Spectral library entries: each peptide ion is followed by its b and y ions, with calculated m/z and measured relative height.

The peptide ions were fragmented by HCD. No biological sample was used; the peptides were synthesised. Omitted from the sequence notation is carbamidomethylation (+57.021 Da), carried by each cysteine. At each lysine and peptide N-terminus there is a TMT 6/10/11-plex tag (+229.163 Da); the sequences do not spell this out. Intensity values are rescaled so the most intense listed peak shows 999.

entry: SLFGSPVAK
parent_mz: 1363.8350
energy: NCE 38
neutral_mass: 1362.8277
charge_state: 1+
mass: [317.202, 376.276, 430.286, 447.313, 546.381, 577.355, 634.376, 643.434, 721.408, 730.466, 787.488, 818.461, 917.529, 934.556, 988.567, 1047.640]
i: [589, 589, 579, 629, 50, 440, 549, 999, 709, 180, 210, 70, 240, 110, 100, 80]
ann: ["b1", "y1", "b2", "y2", "y3", "b3", "b4", "y4", "b5", "y5", "y6", "b6", "b7", "y7", "b8", "y8"]

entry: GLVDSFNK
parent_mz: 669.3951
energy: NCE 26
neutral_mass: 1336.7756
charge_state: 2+
mass: [287.192, 376.276, 400.276, 490.319, 499.344, 614.371, 637.387, 701.403, 724.419, 839.446, 848.472, 938.514, 962.514, 1051.599]
i: [130, 160, 280, 140, 260, 999, 110, 90, 949, 320, 80, 210, 120, 60]
ann: ["b1", "y1", "b2", "y2", "b3", "b4", "y3", "b5", "y4", "y5", "b6", "y6", "b7", "y7"]

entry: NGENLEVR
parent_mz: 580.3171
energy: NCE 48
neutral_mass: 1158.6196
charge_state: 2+
mass: [175.119, 274.187, 344.213, 401.235, 403.230, 516.314, 530.277, 630.357, 644.320, 757.404, 816.421, 886.447]
i: [999, 969, 220, 170, 60, 50, 390, 90, 769, 140, 40, 70]
ann: ["y1", "y2", "b1", "b2", "y3", "y4", "b3", "y5", "b4", "b5", "y7", "b6"]

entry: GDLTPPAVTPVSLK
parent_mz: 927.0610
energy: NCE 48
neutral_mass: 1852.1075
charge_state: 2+
mass: [287.192, 376.276, 402.219, 489.360, 515.303, 576.392, 616.350, 675.460, 713.403, 772.513, 873.561, 881.493]
i: [70, 160, 999, 60, 190, 120, 140, 20, 10, 90, 10, 20]
ann: ["b1", "y1", "b2", "y2", "b3", "y3", "b4", "y4", "b5", "y5", "y6", "b7"]

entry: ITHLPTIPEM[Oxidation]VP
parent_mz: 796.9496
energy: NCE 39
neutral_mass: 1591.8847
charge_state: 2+
mass: [116.071, 215.139, 343.254, 444.302, 446.776, 503.318, 581.361, 588.270, 616.366, 689.884, 694.445, 791.498, 892.545, 1005.629, 1231.725]
i: [90, 50, 120, 190, 230, 80, 759, 30, 110, 30, 999, 30, 170, 160, 10]
ann: ["y1", "y2", "b1", "b2", "b6++", "b7++", "b3", "y5", "b9++", "b10++", "b4", "b5", "b6", "b7", "b9"]

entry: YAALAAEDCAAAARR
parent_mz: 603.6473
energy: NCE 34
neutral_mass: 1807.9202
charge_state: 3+
mass: [175.119, 237.151, 272.669, 308.188, 388.203, 393.234, 402.257, 445.717, 464.271, 473.294, 510.238, 535.308, 544.331, 545.757, 581.275, 615.369, 637.817, 648.392, 673.336, 708.854, 719.429, 775.399, 790.466, 817.912, 890.426, 919.509, 1019.469, 1034.536, 1090.506, 1194.566]
i: [280, 20, 60, 40, 999, 90, 30, 240, 100, 50, 40, 270, 80, 50, 70, 60, 30, 370, 70, 140, 350, 70, 140, 160, 30, 70, 10, 190, 10, 10]
ann: ["y1", "y4++", "y5++", "y6++", "y7++", "b1", "y3", "y8++", "b2", "y4", "y9++", "b3", "y5", "y10++", "y11++", "y6", "y12++", "b4", "y13++", "y14++", "b5", "y7", "b6", "b14++", "y8", "b7", "y9", "b8", "y10", "b9"]

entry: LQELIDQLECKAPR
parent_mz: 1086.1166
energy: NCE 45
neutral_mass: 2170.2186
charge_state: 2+
mass: [175.119, 272.172, 343.209, 343.254, 471.313, 600.355, 615.845, 700.467, 713.440, 826.524, 860.497, 941.551, 989.540, 1069.609, 1102.624, 1182.693, 1230.683, 1311.736, 1345.710, 1458.794, 1571.878]
i: [240, 320, 130, 839, 769, 999, 20, 100, 440, 150, 380, 330, 70, 100, 80, 40, 440, 50, 90, 50, 40]
ann: ["y1", "y2", "y3", "b1", "b2", "b3", "y8++", "y4", "b4", "b5", "y5", "b6", "y6", "b7", "y7", "b8", "y8", "b9", "y9", "y10", "y11"]

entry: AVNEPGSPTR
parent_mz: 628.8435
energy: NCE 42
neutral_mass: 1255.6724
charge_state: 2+
mass: [175.119, 259.140, 301.207, 373.219, 400.276, 460.251, 514.319, 517.273, 614.326, 643.361, 740.414, 743.368, 797.435, 857.411, 884.468, 956.480]
i: [450, 120, 519, 130, 280, 50, 380, 30, 999, 619, 50, 50, 140, 140, 140, 130]
ann: ["y1", "y5++", "b1", "y3", "b2", "y4", "b3", "y5", "y6", "b4", "b5", "y7", "b6", "y8", "b7", "y9"]

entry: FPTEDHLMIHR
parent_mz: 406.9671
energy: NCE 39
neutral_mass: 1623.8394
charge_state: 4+
mass: [156.593, 175.119, 312.178, 377.239, 403.726, 425.262, 461.240, 478.737, 556.302, 575.339, 669.386, 806.445, 819.409]
i: [10, 350, 210, 999, 40, 200, 20, 30, 350, 20, 240, 50, 70]
ann: ["y2++", "y1", "y2", "b1", "y6++", "y3", "y7++", "b6++", "y4", "b3", "y5", "y6", "b5"]

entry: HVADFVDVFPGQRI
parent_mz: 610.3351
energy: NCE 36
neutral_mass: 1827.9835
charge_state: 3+
mass: [132.102, 233.652, 269.171, 285.672, 288.203, 326.684, 359.206, 367.229, 400.219, 416.262, 449.753, 466.298, 473.283, 507.266, 537.335, 556.801, 570.336, 652.362, 717.404, 799.430, 816.473, 898.498, 931.500, 1013.525, 1030.568, 1112.594]
i: [10, 30, 60, 260, 10, 539, 50, 150, 260, 20, 70, 140, 120, 689, 120, 10, 999, 539, 340, 280, 140, 30, 240, 290, 30, 40]
ann: ["y1", "b2++", "b3++", "y5++", "y2", "b4++", "y6++", "b1", "b5++", "y3", "b6++", "b2", "y4", "b7++", "b3", "b8++", "y5", "b4", "y6", "b5", "y7", "b6", "y8", "b7", "y9", "b8"]

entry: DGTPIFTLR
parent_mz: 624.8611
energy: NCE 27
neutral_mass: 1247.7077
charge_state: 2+
mass: [175.119, 288.203, 345.197, 402.219, 503.266, 536.319, 713.403, 746.456, 860.472, 904.525, 961.519, 1074.603]
i: [999, 81, 593, 81, 534, 81, 488, 325, 337, 418, 279, 372]
ann: ["y1", "y2", "b1", "b2", "b3", "y4", "b5", "y6", "b6", "y8", "b7", "b8"]

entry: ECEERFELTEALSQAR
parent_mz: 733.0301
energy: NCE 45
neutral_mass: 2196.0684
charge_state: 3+
mass: [175.119, 246.156, 359.213, 374.215, 461.247, 467.219, 519.243, 574.331, 605.274, 645.368, 648.286, 661.816, 710.881, 712.340, 774.410, 775.402, 776.861, 812.380, 875.458, 976.467, 988.542, 1117.585, 1264.653, 1552.715]
i: [999, 140, 360, 80, 220, 130, 290, 160, 270, 390, 460, 100, 40, 150, 200, 90, 509, 190, 280, 60, 230, 130, 170, 40]
ann: ["y1", "y2", "b1", "y3", "y4", "b5++", "b2", "y5", "b7++", "y6", "b3", "b8++", "y12++", "b9++", "y7", "y13++", "b10++", "b11++", "y8", "b14++", "y9", "y10", "y11", "b10"]